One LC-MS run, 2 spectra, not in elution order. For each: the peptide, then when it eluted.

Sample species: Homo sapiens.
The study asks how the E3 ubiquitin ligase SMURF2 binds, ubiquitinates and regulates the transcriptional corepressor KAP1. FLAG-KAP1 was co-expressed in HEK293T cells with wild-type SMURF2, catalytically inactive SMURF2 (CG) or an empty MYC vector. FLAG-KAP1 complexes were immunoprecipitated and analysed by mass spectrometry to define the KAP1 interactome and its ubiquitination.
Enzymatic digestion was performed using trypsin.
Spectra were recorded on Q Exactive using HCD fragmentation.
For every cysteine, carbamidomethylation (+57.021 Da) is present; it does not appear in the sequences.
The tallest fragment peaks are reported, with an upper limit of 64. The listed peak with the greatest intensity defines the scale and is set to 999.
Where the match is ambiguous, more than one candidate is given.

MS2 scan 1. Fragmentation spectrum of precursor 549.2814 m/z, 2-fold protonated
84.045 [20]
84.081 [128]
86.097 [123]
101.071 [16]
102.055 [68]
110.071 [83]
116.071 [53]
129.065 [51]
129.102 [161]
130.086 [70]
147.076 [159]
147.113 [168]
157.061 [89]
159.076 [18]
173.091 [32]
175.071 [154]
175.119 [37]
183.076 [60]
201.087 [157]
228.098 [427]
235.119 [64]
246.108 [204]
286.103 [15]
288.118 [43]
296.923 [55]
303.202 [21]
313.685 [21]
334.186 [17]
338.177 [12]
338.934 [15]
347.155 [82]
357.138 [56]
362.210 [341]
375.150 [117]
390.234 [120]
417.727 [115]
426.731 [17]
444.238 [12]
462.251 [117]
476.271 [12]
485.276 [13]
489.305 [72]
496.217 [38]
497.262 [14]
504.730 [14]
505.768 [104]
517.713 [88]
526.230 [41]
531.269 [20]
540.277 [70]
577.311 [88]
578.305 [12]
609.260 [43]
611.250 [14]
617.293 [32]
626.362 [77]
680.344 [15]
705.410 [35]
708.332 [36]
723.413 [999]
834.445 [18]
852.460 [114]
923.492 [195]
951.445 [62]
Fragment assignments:
147.113: y1 +K
303.202: y3 +GV
390.234: y4 +S
489.305: y5 +V
626.362: y6 +H
313.685: y6(2+)
723.413: y7 +P
362.210: y7(2+)
852.460: y8 +E
426.731: y8(2+)
923.492: y9 +A
462.251: y9(2+)
505.768: y10(2+) +S
175.071: b2 +SS
246.108: b3 +A
375.150: b4 +E
609.260: b6 +PH
708.332: b7 +V
951.445: b10 +SGV
129.102: y1-18
130.086: y1-17
705.410: y7-18
834.445: y8-18
417.727: y8-18(2+)
157.061: b2-18
228.098: b3-18
357.138: b4-18
147.076: a2
347.155: a4
540.277: prec-18(2+)
159.076: SA internal
173.091: AE-28 internal
183.076: AE-18 internal
201.087: AE internal
235.119: PH internal
288.118: SAE internal
334.186: PHV internal
577.311: PHVSGV internal
84.045: immonium E-18
84.081: immonium K-17
102.055: immonium E
110.071: immonium H
Match: SSAEPHVSGVK
Posterior probability: 99%
Other candidates: none in contention
Elution time: 20.4 minutes

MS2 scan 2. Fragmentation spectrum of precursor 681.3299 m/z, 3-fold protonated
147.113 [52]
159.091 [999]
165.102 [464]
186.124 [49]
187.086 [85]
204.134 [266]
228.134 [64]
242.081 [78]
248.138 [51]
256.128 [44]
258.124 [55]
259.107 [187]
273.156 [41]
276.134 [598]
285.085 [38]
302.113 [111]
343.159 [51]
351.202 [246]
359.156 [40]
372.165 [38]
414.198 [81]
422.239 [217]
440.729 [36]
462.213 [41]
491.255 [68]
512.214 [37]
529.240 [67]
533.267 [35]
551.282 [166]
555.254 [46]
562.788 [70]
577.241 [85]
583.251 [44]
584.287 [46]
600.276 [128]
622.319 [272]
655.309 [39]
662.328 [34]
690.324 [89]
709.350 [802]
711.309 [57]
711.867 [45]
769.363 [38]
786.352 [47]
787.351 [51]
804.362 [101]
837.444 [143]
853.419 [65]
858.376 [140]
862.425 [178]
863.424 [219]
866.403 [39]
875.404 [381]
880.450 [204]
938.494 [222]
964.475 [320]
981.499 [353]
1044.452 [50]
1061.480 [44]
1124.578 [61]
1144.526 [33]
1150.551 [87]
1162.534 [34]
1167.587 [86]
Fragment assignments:
147.113: y1 +K
204.134: y2 +G
351.202: y3 +F
422.239: y4 +A
551.282: y5 +E
622.319: y6 +A
709.350: y7 +S
880.450: y8 +K[Carbamyl]
440.729: y8(2+)
981.499: y9 +T
491.255: y9(2+)
1167.587: y10 +W
584.287: y10(2+)
276.134: b2 +FQ
462.213: b3 +W
577.241: b4 +D
690.324: b5 +L
804.362: b6 +N
875.404: b7 +A
1061.480: b8 +W
1162.534: b9 +T
186.124: y2-18
533.267: y5-18
863.424: y8-17
964.475: y9-17
1150.551: y10-17
258.124: b2-18
259.107: b2-17
786.352: b6-18
858.376: b7-17
1044.452: b8-17
1144.526: b9-18
248.138: a2
662.328: a5
228.134: LN internal
273.156: TK[Carbamyl] internal
302.113: WD internal
343.159: DLN internal
359.156: SAEA internal
372.165: NAW internal
414.198: DLNA internal
529.240: WDLN internal
159.091: immonium W
Match: FQWDLNAWTK[Carbamyl]SAEAFGK
Posterior probability: 90%
Other candidates: none in contention
Elution time: 72.0 minutes